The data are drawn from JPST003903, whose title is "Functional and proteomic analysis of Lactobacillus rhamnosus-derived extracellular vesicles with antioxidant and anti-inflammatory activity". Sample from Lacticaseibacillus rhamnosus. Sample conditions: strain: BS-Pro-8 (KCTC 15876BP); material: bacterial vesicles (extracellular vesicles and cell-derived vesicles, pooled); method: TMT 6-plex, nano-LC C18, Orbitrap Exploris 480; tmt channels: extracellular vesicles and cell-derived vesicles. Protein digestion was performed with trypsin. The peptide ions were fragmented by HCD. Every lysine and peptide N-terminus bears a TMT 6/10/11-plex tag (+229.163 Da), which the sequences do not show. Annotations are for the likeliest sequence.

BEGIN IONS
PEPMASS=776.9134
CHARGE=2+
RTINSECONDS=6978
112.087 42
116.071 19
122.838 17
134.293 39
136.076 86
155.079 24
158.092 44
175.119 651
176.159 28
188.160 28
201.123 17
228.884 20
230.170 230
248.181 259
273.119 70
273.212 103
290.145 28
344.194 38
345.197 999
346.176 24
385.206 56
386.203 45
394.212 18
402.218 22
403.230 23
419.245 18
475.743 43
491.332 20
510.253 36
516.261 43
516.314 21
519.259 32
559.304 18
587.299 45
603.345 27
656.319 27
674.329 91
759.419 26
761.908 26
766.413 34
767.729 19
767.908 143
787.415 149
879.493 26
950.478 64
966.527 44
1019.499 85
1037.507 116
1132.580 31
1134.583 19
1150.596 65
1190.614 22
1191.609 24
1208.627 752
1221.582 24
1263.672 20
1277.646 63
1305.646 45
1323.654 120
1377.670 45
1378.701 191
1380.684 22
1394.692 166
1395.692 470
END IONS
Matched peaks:
- 175.119: y1 +R
- 290.145: y2 +D
- 403.230: y3 +I
- 516.314: y4 +I
- 603.345: y5 +S
- 766.413: y6 +Y
- 879.493: y7 +L
- 966.527: y8 +S
- 1208.627: y11 +GNA
- 345.197: b1 +N[+0.9840]
- 402.218: b2 +G
- 516.261: b3 +N
- 587.299: b4 +A
- 674.329: b5 +S
- 787.415: b6 +L
- 950.478: b7 +Y
- 1037.507: b8 +S
- 1150.596: b9 +I
- 1263.672: b10 +I
- 1378.701: b11 +D
- 158.092: y1-17
- 273.119: y2-17
- 386.203: y3-17
- 1134.583: y10-17
- 1190.614: y11-18
- 1191.609: y11-17
- 656.319: b5-18
- 1019.499: b8-18
- 1132.580: b9-18
- 559.304: a4
- 759.419: a6
- 767.908: precursor-18(2+)
- 201.123: int(SL)
- 112.087: immonium R-17
- 136.076: immonium Y
- 230.170: tag ion
Interpretation: N[+0.9840]GNASLYSIIDR 99%
Mods: deamidation on N1
Theoretical neutral mass: 1551.8096 Da
Precursor error: +1.7 ppm
Bonds covered: 11 of 11
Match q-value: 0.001
Precursor neutral mass: 1551.812 Da
Stretches of unproven order: none